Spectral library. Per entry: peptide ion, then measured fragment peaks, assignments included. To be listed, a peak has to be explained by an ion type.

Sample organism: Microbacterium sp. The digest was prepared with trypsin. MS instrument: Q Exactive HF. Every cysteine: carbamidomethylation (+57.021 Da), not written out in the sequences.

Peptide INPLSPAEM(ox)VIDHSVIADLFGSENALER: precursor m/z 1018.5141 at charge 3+
x=875.42 y=100 y8
x=228.13 y=96 b2
x=298.18 y=91 internal PLS
x=1022.49 y=84 y9
x=1321.64 y=58 y12
x=211.14 y=55 internal PL
x=1135.58 y=48 y10
x=1434.72 y=41 y13
x=1250.60 y=38 y11
x=325.19 y=37 b3
x=280.17 y=27 internal PLS-H2O
x=1265.63 y=25 y23²⁺+i
x=1620.83 y=23 y15
x=818.40 y=23 y7
x=211.11 y=21 b2-NH3
x=1757.89 y=19 y16
x=602.33 y=18 y5
x=508.28 y=15 b5-NH3
x=438.27 y=15 b4
x=525.31 y=14 b5
x=1872.93 y=14 y17
x=410.28 y=13 a4
x=1308.63 y=13 y24²⁺
x=1533.79 y=13 y14
x=1265.13 y=12 y23²⁺
x=212.10 y=11 internal NP
x=308.16 y=11 b3-NH3
x=1277.14 y=10 y24-CH4SO²⁺+i
x=731.37 y=10 y6
x=412.22 y=10 internal NPLS
x=300.16 y=9 internal IAD
x=304.16 y=9 y2
x=544.24 y=8 internal PAEM(ox)V
x=417.25 y=8 y3
x=1413.70 y=7 y26²⁺
x=1233.13 y=7 y23-CH4SO²⁺
x=298.14 y=7 internal PAE
x=445.18 y=7 internal PAEM(ox)
x=507.29 y=7 b5-H2O
x=421.25 y=6 b4-NH3
x=297.19 y=6 a3
x=1276.64 y=6 y24-CH4SO²⁺
x=1985.98 y=6 y18
x=1279.63 y=5 b12-NH3
ID confidence: high, 99%

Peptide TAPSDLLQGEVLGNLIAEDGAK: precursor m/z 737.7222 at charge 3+
x=590.28 y=100 y6
x=703.36 y=89 y7
x=987.51 y=77 y10
x=275.17 y=44 y3
x=300.12 y=41 internal PSD
x=285.16 y=32 internal LGN
x=413.20 y=30 internal PSDL
x=1100.59 y=28 y11
x=390.20 y=28 y4
x=173.09 y=27 b2
x=654.35 y=25 internal PSDLLQ
x=187.07 y=25 internal GE
x=526.29 y=25 internal PSDLL
x=519.24 y=23 y5
x=930.49 y=19 y9
x=816.45 y=18 y8
x=970.49 y=17 y10-NH3
x=1012.49 y=17 b10
x=200.14 y=15 y2-H2O
x=172.07 y=15 internal GN
x=567.28 y=12 b6-H2O
x=680.36 y=12 b7-H2O
x=315.13 y=12 internal QGE
x=698.37 y=11 b7
x=585.29 y=11 b6
x=414.20 y=10 internal QGEV
x=398.24 y=10 internal LGNL
x=242.15 y=9 a3
x=826.44 y=9 b8
x=1083.58 y=9 y11-NH3
x=185.16 y=9 internal VL-CO
x=228.13 y=8 internal NL
x=185.13 y=7 internal IA
x=995.49 y=7 b10-H2O+i
x=218.15 y=7 y2
x=501.23 y=6 y5-H2O
x=186.09 y=6 internal QG
x=994.49 y=6 b10-H2O
x=185.09 y=6 internal PS
x=282.11 y=6 internal PSD-H2O
x=213.16 y=6 internal VL
x=229.12 y=6 internal DL
x=1224.64 y=6 b12
x=341.22 y=6 internal NLI
x=171.11 y=6 internal LG
x=1093.55 y=5 b11-H2O
x=808.42 y=5 b8-H2O
ID confidence: high, 99%